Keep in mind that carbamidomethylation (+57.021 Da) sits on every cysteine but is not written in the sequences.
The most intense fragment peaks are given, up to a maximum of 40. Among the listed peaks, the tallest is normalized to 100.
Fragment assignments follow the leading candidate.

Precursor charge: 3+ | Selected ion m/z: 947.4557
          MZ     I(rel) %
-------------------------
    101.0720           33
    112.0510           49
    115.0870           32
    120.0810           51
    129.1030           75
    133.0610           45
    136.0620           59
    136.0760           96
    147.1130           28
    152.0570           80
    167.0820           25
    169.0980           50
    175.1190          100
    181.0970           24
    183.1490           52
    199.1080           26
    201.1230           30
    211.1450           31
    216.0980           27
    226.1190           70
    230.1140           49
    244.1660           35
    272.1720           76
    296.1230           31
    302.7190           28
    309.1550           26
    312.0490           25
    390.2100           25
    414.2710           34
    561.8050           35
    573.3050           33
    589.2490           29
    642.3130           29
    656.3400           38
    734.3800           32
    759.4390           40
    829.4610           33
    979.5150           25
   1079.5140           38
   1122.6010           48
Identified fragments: 175.1190 is y(1) +R | 272.1720 is y(2) +P | 656.3400 is y(6) | 589.2490 is y(10)^2 | 979.5150 is b(9) | 1079.5140 is y(10)-98 | 734.3800 is b(7)-17 | 101.0720 is imm Q
ID: [Gln->pyro-Glu]-QRAPTITIDTTAVSPQPQES[Phospho]PESAPR
Assignment confidence: 0.60
Next best: n/a
Measured neutral mass: 2839.345 Da

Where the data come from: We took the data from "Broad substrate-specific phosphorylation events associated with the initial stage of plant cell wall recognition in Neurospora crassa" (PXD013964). The sample originates from Neurospora crassa. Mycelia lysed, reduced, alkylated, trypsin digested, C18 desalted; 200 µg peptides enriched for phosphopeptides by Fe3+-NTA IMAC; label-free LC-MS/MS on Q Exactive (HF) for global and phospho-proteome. Sample details: strain: FGSC 2489; genotype: wild type; medium: Vogel's salts, pre-grown on 2% sucrose; treatment: D-glucose; dose: 2 mM; time: 2 minute; extract: IMAC phosphopeptide enrichment. Digest: trypsin.